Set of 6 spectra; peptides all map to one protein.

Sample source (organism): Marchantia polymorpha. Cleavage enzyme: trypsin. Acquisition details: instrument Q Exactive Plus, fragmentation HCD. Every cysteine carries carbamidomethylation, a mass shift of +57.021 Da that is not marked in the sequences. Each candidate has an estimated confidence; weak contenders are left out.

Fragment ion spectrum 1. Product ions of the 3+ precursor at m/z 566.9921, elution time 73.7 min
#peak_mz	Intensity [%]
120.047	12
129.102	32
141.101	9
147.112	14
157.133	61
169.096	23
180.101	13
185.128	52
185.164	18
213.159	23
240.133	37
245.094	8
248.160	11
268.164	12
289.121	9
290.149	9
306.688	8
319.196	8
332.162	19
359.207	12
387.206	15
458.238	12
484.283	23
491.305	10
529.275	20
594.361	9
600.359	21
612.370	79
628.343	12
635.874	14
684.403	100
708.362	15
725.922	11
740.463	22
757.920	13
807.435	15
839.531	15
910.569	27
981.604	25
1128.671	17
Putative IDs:
1. ALM[+15.9949]PAAFAAVKPPVATK (confidence 0.99)
Peak labels:
* 129.102 = y1-H2O+
* 141.101 = int PA-CO
* 147.112 = y1+
* 157.133 = a2+
* 169.096 = int PA
* 185.128 = b2+
* 240.133 = int PAA
* 245.094 = int M[+15.9949]P
* 248.160 = y2+
* 268.164 = b3-CH4SO+
* 290.149 = int AAF
* 306.688 = y6++
* 319.196 = y3+
* 332.162 = b3+
* 458.238 = int PAAFA
* 491.305 = y10++
* 529.275 = int PAAFAA
* 594.361 = y6-H2O+
* 600.359 = y12++
* 612.370 = y6+
* 635.874 = y13++
* 684.403 = y14++
* 725.922 = y15-CH4SO++
* 740.463 = y7+
* 757.920 = y15++
* 839.531 = y8+
* 910.569 = y9+
* 981.604 = y10+
* 1128.671 = y11+

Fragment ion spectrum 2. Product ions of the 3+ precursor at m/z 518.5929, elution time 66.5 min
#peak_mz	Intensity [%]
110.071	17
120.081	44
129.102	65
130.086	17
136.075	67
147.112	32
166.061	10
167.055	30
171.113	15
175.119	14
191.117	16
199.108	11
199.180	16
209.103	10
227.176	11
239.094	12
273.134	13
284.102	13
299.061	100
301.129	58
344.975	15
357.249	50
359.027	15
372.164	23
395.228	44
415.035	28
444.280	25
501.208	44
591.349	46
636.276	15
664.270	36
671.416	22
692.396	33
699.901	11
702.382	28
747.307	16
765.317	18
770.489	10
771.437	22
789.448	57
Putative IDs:
1. YHAEYTPTFSPLK (confidence 0.99)
Peak labels:
* 110.071 = imm H
* 120.081 = imm F
* 129.102 = y1-H2O+
* 130.086 = y1-NH3+
* 136.075 = imm Y
* 147.112 = y1+
* 171.113 = int TP-CO
* 199.108 = int TP
* 209.103 = int HA
* 273.134 = a2+
* 301.129 = b2+
* 357.249 = y3+
* 372.164 = b3+
* 395.228 = y7++
* 444.280 = y4+
* 501.208 = b4+
* 591.349 = y5+
* 636.276 = a5+
* 664.270 = b5+
* 692.396 = y6+
* 747.307 = b6-H2O+
* 765.317 = b6+
* 771.437 = y7-H2O+
* 789.448 = y7+

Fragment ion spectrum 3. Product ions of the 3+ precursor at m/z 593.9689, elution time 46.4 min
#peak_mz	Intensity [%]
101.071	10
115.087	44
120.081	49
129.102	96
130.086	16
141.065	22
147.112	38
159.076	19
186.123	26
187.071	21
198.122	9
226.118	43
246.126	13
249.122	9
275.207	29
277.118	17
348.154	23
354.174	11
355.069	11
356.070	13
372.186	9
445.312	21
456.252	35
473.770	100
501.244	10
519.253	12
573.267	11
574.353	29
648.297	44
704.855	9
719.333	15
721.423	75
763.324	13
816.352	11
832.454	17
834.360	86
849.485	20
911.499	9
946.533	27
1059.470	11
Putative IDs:
1. ADGKFEADPQFEAVKK (confidence 0.99)
Peak labels:
* 101.071 = imm Q
* 120.081 = imm F
* 129.102 = y1-H2O+
* 130.086 = y1-NH3+
* 147.112 = y1+
* 159.076 = a2+
* 186.123 = int GK
* 187.071 = b2+
* 198.122 = int PQ-CO
* 226.118 = int PQ
* 249.122 = int FE-CO
* 275.207 = y2+
* 277.118 = int FE
* 348.154 = int FEA
* 354.174 = b4-H2O+
* 372.186 = b4+
* 445.312 = y4+
* 473.770 = y8++
* 501.244 = b5-H2O+
* 519.253 = b5+
* 573.267 = int PQFEA
* 574.353 = y5+
* 648.297 = b6+
* 704.855 = y12++
* 719.333 = b7+
* 721.423 = y6+
* 816.352 = b8-H2O+
* 832.454 = y7-NH3+
* 834.360 = b8+
* 849.485 = y7+
* 946.533 = y8+
* 1059.470 = b10+

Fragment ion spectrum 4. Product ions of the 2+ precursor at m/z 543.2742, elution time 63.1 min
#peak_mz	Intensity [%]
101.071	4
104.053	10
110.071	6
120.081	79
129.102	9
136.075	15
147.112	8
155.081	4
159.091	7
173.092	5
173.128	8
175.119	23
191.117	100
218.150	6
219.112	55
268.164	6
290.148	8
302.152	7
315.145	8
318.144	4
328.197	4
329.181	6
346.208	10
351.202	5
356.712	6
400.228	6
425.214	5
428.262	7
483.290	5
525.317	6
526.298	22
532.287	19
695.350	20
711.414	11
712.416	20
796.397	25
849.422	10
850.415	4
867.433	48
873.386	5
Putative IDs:
1. AFATYWQAK (confidence 0.99)
Peak labels:
* 101.071 = imm Q
* 120.081 = imm F
* 129.102 = y1-H2O+
* 136.075 = imm Y
* 147.112 = y1+
* 155.081 = int AT-H2O
* 159.091 = imm W
* 173.092 = int AT
* 191.117 = a2+
* 218.150 = y2+
* 219.112 = b2+
* 290.148 = b3+
* 315.145 = int WQ
* 328.197 = y3-H2O+
* 329.181 = y3-NH3+
* 346.208 = y3+
* 425.214 = y7-H2O++
* 532.287 = y4+
* 695.350 = y5+
* 796.397 = y6+
* 849.422 = y7-H2O+
* 850.415 = y7-NH3+
* 867.433 = y7+

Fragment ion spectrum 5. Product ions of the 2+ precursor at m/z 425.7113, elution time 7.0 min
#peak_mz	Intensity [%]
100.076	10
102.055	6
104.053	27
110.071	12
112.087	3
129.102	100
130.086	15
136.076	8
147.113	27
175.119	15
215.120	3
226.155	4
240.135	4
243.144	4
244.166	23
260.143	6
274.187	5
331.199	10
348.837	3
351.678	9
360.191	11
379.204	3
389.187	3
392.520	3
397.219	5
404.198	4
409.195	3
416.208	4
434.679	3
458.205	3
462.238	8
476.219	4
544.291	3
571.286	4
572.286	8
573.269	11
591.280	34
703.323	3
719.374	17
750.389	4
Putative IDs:
1. MKEMSPK (confidence 0.99)
Peak labels:
* 102.055 = imm E
* 104.053 = imm M
* 129.102 = y1-H2O+
* 130.086 = y1-NH3+
* 147.113 = y1+
* 226.155 = y2-H2O+
* 244.166 = y2+
* 260.143 = b2+
* 331.199 = y3+
* 351.678 = y6-NH3++
* 360.191 = y6++
* 389.187 = b3+
* 462.238 = y4+
* 476.219 = int KEMS
* 573.269 = y5-H2O+
* 591.280 = y5+
* 719.374 = y6+

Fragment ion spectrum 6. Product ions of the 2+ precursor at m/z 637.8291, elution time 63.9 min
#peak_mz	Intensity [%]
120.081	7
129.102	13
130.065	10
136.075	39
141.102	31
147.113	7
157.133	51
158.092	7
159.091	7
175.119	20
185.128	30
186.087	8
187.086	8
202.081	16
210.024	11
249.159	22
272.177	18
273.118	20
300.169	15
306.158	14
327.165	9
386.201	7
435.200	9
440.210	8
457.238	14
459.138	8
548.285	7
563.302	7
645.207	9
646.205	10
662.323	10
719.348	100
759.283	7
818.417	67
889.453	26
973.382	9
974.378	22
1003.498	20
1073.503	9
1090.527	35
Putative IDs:
1. ALSNAVGNLEMR (confidence 0.99)
Peak labels:
* 157.133 = a2+
* 158.092 = y1-NH3+
* 175.119 = y1+
* 185.128 = b2+
* 186.087 = int NA
* 202.081 = int SN
* 273.118 = int SNA
* 306.158 = y2+
* 386.201 = b4+
* 435.200 = y3+
* 440.210 = b5-NH3+
* 457.238 = b5+
* 548.285 = y4+
* 662.323 = y5+
* 719.348 = y6+
* 818.417 = y7+
* 889.453 = y8+
* 1003.498 = y9+
* 1073.503 = y10-NH3+
* 1090.527 = y10+

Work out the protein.
Alpha-1,4 glucan phosphorylase (AXG93_4145s1050, A0A176WM91).

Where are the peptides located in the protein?
YHAEYTPTFSPLK (97-109), ALSNAVGNLEMR (158-169), ALMPAAFAAVKPPVATK (510-526), MKEMSPK (700-706), AFATYWQAK (723-731), ADGKFEADPQFEAVKK (840-855).

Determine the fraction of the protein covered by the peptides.
That is 74 of 948 residues, so 8%.